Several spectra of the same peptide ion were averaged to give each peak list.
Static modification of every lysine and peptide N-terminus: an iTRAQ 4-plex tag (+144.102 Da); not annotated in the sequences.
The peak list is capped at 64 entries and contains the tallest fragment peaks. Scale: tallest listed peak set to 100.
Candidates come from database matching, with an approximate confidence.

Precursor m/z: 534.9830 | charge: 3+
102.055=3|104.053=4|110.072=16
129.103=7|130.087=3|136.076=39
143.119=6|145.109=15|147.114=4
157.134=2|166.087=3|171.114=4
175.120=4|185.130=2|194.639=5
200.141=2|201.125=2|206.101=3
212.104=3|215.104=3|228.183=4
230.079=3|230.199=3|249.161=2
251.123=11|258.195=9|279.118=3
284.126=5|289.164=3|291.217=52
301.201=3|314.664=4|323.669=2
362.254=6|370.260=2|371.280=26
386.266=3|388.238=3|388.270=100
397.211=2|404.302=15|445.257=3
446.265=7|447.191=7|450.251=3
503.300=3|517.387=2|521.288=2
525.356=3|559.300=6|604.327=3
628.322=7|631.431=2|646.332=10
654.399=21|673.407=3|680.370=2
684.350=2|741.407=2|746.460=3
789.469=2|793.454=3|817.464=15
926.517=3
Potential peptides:
  IIPGEYIAVDPK - 0.99
Calculated monoisotopic mass: 1601.9272 Da
Share of listed intensity explained: 66%
Backbone bonds with an ion: 9 of 11
What each peak is: 102.06 (immonium E) | 136.08 (immonium Y) | 143.12 (internal AV-CO) | 145.11 (tag ion) | 157.13 (internal IA-CO) | 171.11 (internal AV) | 185.13 (internal IA) | 194.64 (y(2)++) | 215.10 (internal VD) | 230.20 (a(1)) | 258.20 (b(1)) | 284.13 (internal PGE) | 291.22 (y(1)) | 370.26 (y(2)-H2O) | 371.28 (b(2)) | 388.27 (y(2)) | 397.21 (internal IPGE) | 447.19 (internal PGEY) | 503.30 (y(3)) | 525.36 (b(4)) | 654.40 (b(5)) | 673.41 (y(5)) | 789.47 (a(6)) | 817.46 (b(6))

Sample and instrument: Derived from Plasmodium falciparum. The fragments were produced by HCD.